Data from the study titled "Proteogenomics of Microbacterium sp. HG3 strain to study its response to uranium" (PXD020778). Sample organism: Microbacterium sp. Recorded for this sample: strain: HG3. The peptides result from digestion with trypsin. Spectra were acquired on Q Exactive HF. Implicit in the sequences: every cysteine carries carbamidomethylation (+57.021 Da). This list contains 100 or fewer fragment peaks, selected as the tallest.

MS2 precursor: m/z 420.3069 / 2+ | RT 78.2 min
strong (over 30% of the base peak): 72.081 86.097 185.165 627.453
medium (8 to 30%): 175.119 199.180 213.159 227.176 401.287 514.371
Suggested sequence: LVLLLLR 65% / LVLLIIR 30%
Precursor neutral mass: 838.599 Da
Peak assignments (best match): 72.08 -> immonium V; 86.10 -> immonium L/I; 175.12 -> y1; 185.17 -> a2; 199.18 -> internal-LL-CO; 213.16 -> b2; 227.18 -> internal-LL; 401.29 -> y3; 514.37 -> y4; 627.45 -> y5